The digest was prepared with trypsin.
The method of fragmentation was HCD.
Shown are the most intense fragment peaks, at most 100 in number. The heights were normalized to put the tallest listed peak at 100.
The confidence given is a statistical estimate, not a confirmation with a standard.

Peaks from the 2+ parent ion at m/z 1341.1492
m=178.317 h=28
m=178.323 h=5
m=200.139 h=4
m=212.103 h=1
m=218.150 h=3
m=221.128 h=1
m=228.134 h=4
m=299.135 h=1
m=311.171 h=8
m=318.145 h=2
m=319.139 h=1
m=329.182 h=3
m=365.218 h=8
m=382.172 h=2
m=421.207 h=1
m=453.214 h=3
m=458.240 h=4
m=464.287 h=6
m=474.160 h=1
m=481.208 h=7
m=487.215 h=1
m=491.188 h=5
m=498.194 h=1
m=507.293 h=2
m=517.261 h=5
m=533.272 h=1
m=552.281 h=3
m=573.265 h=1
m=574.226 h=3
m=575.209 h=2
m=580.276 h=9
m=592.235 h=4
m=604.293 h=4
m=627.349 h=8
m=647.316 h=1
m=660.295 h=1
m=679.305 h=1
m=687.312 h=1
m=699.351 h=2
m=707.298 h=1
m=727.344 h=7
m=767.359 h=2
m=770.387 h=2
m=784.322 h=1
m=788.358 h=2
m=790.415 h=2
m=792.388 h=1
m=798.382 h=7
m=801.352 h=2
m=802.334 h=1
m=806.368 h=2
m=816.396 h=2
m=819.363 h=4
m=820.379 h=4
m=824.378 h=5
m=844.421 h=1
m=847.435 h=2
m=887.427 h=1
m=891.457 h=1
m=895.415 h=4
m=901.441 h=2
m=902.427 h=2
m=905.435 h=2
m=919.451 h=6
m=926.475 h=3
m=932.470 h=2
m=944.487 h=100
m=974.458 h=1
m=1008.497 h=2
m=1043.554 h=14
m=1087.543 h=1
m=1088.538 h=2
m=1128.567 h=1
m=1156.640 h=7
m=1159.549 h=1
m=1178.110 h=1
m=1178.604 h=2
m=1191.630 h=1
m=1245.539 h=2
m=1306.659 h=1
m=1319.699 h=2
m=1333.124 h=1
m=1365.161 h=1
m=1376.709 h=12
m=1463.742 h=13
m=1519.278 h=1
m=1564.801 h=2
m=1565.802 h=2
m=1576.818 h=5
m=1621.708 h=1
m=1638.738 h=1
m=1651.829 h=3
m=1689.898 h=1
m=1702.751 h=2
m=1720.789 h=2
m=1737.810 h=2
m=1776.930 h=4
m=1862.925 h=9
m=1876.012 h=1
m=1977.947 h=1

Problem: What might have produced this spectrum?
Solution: NLTFGNGDPNSTSGYLVPGYYVFAK
Assignment confidence: 99%

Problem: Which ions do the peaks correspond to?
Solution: 218.150 (y2), 365.218 (y3), 464.287 (y4), 627.349 (y5), 790.415 (y6), 847.435 (y7), 944.487 (y8), 1043.554 (y9), 1156.640 (y10), 1319.699 (y11), 1564.801 (y14), 1651.829 (y15), 1862.925 (y17), 1977.947 (y18), 228.134 (b2), 329.182 (b3), 533.272 (b5), 647.316 (b6), 819.363 (b8), 1638.738 (b16), 1737.810 (b17), 311.171 (b3-H2O), 458.240 (b4-H2O), 687.312 (b7-NH3), 801.352 (b8-H2O), 802.334 (b8-NH3), 1621.708 (b16-NH3), 1720.789 (b17-NH3), 200.139 (a2), 212.103 (int(PN)), 299.135 (int(PNS)), 318.145 (int(PGY)), 319.139 (int(FGN)), 421.207 (int(SGYL)), 481.208 (int(PGYY)), 487.215 (int(PNSTS)), 580.276 (int(PGYYV)), 727.344 (int(PGYYVF)), 1565.802 (y14 isotope)

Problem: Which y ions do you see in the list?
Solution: y2, y3, y4, y5, y6, y7, y8, y9, y10, y11, y14, y15, y17 and y18.

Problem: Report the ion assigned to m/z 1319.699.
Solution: It is y11 at m/z 1319.699: the last 11 residues (YLVPGYYVFAK), charge 1+.

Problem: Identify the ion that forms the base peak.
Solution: m/z 944.487 is assigned as y8, that is, the last 8 residues (PGYYVFAK), charge 1+.